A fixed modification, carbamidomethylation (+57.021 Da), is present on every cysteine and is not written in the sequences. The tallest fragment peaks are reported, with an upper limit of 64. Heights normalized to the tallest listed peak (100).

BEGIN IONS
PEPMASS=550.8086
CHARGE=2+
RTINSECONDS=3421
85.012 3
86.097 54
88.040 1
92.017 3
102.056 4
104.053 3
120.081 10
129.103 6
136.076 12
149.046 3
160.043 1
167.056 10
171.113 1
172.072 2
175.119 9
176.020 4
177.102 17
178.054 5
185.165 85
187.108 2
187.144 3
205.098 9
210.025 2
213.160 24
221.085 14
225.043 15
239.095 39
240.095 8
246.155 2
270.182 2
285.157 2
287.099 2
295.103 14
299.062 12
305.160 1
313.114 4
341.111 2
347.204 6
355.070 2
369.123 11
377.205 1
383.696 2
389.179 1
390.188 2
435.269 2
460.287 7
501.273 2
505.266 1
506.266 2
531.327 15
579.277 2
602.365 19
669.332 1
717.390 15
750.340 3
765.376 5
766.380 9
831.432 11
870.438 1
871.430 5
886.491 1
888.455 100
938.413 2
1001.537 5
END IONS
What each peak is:
y1+ +R: 175.119
y2+ +A: 246.155
y3+ +T: 347.204
y4+ +L: 460.287
y5+ +A: 531.327
y6+ +A: 602.365
y7+ +D: 717.390
y8+ +N: 831.432
y9+ +G: 888.455
y10+ +I: 1001.537
y10++: 501.273
b2+ +VI: 213.160
b3+ +G: 270.182
y9-H2O+: 870.438
y9-NH3+: 871.430
a2+: 185.165
IG internal: 171.113
GN internal: 172.072
IGN internal: 285.157
GND internal: 287.099
imm(L/I): 86.097
imm(D): 88.040
Leading candidate: VIGNDAALTAR (99%)
Mods: none | Molecular formula: C46H81N15O16 | Monoisotopic mass: 1099.5986 Da | Matched intensity: 59% | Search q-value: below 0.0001 | Protein: HDOD domain-containing protein (PA0758, Q9I5H1) | Position in protein: 50-60 | Residues whose order the peaks leave open: none

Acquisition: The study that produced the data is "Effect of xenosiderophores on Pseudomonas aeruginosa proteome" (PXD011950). Source organism: Pseudomonas aeruginosa PAO1. Sample details: strain: PAO1; material: cell lysate; medium: iron-starvation medium. The protease here was trypsin. Which instrument? Q Exactive.